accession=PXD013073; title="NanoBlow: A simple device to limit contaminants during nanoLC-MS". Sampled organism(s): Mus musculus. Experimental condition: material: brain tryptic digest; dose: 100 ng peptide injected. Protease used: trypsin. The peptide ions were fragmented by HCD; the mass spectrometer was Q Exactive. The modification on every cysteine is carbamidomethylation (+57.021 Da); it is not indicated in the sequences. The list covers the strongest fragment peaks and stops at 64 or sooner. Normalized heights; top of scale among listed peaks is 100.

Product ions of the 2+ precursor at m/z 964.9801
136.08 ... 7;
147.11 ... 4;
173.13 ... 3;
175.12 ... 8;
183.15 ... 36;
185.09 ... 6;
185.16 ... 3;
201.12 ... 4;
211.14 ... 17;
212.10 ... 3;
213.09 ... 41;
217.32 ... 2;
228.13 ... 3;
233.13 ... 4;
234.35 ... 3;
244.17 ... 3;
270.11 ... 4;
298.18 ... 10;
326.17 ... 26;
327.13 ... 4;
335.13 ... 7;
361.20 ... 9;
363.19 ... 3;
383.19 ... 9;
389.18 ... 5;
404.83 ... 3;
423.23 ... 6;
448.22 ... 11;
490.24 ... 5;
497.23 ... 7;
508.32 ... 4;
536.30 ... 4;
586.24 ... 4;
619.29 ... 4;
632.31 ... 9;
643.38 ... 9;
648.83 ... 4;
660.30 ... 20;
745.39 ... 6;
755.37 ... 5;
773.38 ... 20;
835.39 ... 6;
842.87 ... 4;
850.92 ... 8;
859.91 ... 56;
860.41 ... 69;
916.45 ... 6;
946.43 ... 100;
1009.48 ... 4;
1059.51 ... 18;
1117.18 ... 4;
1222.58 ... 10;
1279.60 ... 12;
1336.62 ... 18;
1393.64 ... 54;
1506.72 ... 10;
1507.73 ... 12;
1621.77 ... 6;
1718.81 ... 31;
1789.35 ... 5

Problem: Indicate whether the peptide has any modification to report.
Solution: Modifications to report: none.

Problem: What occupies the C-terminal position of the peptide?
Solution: Arginine, R.

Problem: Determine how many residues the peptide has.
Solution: 17 residues.

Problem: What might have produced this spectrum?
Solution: PIPDIGGGYIPTEEEWR - confident

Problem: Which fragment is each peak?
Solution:
136.08 → Y immonium
175.12 → y1
183.15 → a2
185.09 → int PD-CO
211.14 → b2
213.09 → int PD
228.13 → int IGG
326.17 → int IPD
335.13 → int GGGY
361.20 → y2
383.19 → int PDIG
423.23 → b4
490.24 → y3
497.23 → int PDIGGG
508.32 → a5
536.30 → b5
586.24 → int PTEEE
619.29 → y4
660.30 → y11-NH3^2+
850.92 → y15-H2O^2+
859.91 → y15^2+
860.41 → y15^2+ iso1
916.45 → y16^2+
946.43 → y7
1059.51 → y8
1222.58 → y9
1279.60 → y10
1336.62 → y11
1393.64 → y12
1506.72 → y13
1507.73 → y13 iso1
1621.77 → y14
1718.81 → y15

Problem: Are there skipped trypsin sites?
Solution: No site was missed.